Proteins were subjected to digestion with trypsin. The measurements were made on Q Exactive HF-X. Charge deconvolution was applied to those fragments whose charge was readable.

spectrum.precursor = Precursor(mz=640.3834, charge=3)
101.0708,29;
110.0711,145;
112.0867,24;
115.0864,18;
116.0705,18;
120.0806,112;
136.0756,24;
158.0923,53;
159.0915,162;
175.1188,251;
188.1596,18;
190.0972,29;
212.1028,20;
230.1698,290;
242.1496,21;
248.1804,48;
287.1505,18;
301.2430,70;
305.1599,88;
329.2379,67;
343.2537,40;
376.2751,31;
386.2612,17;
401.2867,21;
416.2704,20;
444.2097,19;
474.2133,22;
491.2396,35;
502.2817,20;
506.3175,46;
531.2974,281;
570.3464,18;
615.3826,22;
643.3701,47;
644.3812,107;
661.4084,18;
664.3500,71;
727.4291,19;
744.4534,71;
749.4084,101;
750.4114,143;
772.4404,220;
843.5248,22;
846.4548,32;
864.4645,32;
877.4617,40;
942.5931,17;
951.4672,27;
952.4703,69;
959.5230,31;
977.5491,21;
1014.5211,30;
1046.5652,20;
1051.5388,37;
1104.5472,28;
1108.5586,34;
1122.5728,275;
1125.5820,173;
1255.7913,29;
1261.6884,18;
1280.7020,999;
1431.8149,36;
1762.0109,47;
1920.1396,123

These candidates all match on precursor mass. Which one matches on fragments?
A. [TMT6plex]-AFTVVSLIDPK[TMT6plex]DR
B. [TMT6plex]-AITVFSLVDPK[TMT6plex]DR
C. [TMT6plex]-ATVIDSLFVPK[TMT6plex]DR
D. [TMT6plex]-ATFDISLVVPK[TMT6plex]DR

Answer: D, [TMT6plex]-ATFDISLVVPK[TMT6plex]DR. The b and y ions that match come to 2 for A, 2 for B, 3 for C and 8 for D.

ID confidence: confident
Annotation:
112.0867,immonium R-NH3
120.0806,immonium F
158.0923,y1-NH3+
175.1188,y1+
230.1698,intact tag
664.3500,b4+
727.4291,y4-NH3+
744.4534,y4+
843.5248,y5+
846.4548,b6-H2O+
864.4645,b6+
942.5931,y6+
977.5491,b7+
1255.7913,y9+